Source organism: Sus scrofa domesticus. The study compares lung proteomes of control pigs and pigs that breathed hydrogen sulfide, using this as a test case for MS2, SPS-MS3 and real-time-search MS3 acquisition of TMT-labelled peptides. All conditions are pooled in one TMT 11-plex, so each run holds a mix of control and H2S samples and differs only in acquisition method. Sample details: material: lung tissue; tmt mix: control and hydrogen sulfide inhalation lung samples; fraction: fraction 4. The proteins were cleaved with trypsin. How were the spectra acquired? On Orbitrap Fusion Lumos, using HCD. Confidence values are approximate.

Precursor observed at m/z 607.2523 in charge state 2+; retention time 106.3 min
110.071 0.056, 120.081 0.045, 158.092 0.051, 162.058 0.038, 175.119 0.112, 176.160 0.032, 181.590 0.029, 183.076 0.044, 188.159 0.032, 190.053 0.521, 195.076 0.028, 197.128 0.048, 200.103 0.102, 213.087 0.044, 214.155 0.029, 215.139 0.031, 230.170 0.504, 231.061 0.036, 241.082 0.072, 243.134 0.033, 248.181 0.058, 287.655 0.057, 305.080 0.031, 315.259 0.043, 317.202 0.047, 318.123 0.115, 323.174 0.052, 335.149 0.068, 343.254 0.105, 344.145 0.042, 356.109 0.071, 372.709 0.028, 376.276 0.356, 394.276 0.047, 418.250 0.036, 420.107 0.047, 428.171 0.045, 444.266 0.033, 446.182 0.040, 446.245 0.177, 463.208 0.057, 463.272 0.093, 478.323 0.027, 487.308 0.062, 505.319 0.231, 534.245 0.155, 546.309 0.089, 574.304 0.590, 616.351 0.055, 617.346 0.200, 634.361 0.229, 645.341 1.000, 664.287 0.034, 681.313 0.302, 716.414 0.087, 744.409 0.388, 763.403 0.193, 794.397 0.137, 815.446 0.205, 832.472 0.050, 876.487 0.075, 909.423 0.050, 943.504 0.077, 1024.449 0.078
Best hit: [Acetyl]-M[Oxidation]DDIFAQC[Carbamidomethyl]R [0.99]
Mods: acetylation on the N-terminus, oxidation on M1 and carbamidomethylation on C8 | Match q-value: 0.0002 | Organism: Sus scrofa | Measured neutral mass: 1212.490 Da
Assigned peaks:
mz,ion
120.081,immonium F
158.092,y1-17
162.058,a1
175.119,y1
190.053,b1
241.082,b2-64
305.080,b2
318.123,y2-17
335.149,y2
344.145,int(DDI)
356.109,b3-64
420.107,b3
446.182,y3-17
463.208,y3
534.245,y4
664.287,y5-17
681.313,y5
794.397,y6
909.423,y7
1024.449,y8